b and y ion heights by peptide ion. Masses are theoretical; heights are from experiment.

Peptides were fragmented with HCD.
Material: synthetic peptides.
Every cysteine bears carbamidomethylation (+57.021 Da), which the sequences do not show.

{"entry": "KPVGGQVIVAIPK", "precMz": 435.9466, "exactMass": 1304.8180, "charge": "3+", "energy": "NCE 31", "data": [[147.1128, 13, "y1"], [226.1550, 13, "b2"], [244.1656, 100, "y2"], [264.1812, 4, "y5++"], [284.1661, 6, "b6++"], [320.7232, 2, "y6++"], [325.2234, 6, "b3"], [333.7003, 3, "b7++"], [357.2496, 9, "y3"], [382.2449, 2, "b4"], [428.2867, 23, "y4"], [439.2664, 5, "b5"], [527.3552, 42, "y5"], [567.3250, 53, "b6"], [640.4392, 15, "y6"], [666.3933, 48, "b7"], [739.5076, 2, "y7"], [779.4774, 8, "b8"]]}

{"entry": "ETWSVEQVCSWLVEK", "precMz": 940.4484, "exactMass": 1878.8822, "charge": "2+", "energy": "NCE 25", "data": [[147.1128, 9, "y1"], [231.0975, 2, "b2"], [276.1554, 21, "y2"], [375.2238, 24, "y3"], [417.1768, 7, "b3"], [488.3079, 18, "y4"], [504.2089, 9, "b4"], [603.2773, 3, "b5"], [674.3872, 6, "y5"], [732.3199, 2, "b6"], [761.4192, 12, "y6"], [825.4033, 23, "y13++"], [860.3785, 4, "b7"], [921.4499, 62, "y7"], [959.4469, 9, "b8"], [1020.5182, 38, "y8"], [1148.5769, 39, "y9"], [1277.6195, 100, "y10"], [1376.6879, 28, "y11"], [1463.7198, 37, "y12"], [1505.6730, 3, "b12"]]}

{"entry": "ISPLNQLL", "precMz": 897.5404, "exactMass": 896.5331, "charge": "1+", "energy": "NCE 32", "data": [[132.1019, 8, "y1"], [201.1234, 5, "b2"], [245.1860, 3, "y2"], [298.1761, 16, "b3"], [373.2445, 4, "y3"], [411.2602, 7, "b4"], [487.2875, 7, "y4"], [525.3031, 20, "b5"], [600.3715, 3, "y5"], [653.3617, 50, "b6"], [697.4243, 100, "y6"], [766.4457, 18, "b7"], [784.4564, 7, "y7"]]}

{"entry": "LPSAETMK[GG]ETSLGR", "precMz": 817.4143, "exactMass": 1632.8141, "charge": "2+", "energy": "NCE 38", "data": [[175.1190, 45, "y1"], [211.1441, 21, "b2"], [232.1404, 17, "y2"], [298.1761, 22, "b3"], [345.2245, 12, "y3"], [432.2565, 31, "y4"], [533.3042, 47, "y5"], [662.3468, 77, "y6"], [904.4847, 82, "y7"], [1035.5251, 65, "y8"], [1136.5729, 100, "y9"], [1265.6155, 55, "y10"], [1336.6526, 43, "y11"], [1423.6846, 76, "y12"], [1520.7373, 28, "y13"]]}